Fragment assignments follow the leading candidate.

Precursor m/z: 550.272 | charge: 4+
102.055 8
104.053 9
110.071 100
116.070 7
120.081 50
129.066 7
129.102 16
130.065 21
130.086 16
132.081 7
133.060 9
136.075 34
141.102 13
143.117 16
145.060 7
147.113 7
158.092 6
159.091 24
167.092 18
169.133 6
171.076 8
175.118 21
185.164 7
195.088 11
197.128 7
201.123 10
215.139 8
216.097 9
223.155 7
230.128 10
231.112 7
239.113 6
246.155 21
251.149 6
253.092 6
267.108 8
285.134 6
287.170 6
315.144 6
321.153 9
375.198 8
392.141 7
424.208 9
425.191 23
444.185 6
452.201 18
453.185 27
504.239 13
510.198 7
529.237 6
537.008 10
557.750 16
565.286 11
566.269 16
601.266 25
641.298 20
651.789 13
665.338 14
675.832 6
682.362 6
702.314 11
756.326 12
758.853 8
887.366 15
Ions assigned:
  110.071 Imm-H
  120.081 Imm-F
  453.185 b4-NH3
  601.266 y11++
  246.155 y2
  175.118 y1
  641.298 y5
  167.092 int. GH-CO
  452.201 b4-H2O
  557.750 y10++
  566.269 b5-NH3
  887.366 y7
  665.338 b6-NH3
  651.789 y12++
  504.239 y4
  756.326 y6
  702.314 y13++
  195.088 int. GH
  565.286 b5-H2O
  321.153 y5++
  104.053 Imm-M
  758.853 y14++
  102.055 Imm-E
  267.108 int. HE
  215.139 int. LT
  375.198 y3
  197.128 int. LT-H2O
  145.060 int. SG
  223.155 int. HL-CO
  253.092 int. DH
  529.237 y9++
  682.362 b6
  444.185 y7++
  158.092 y1-NH3
  251.149 int. HL
  239.113 int. HE-CO
  315.144 b3-H2O
Top hit: QFGHLVLTTSGGIMDHEEAR
Certainty: 99%
Mods: none
Molecular formula: C94H148N28O31S
Matched intensity: 64%
Bond coverage: 13 of 19
Protein: BMA-RPS-22 (bma-rps-22, A0A0K0IZF9)
Position in protein: 98-117

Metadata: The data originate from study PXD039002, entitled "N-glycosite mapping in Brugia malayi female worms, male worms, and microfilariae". Sample source (organism): Brugia malayi. The sample: material: microfilariae; time: microfilariae; treatment: PNGase F deglycosylation in 18O water; extract: total tryptic peptides (no enrichment). Digestion of the proteins employed trypsin. The spectra come from Q Exactive, and fragmentation was by HCD.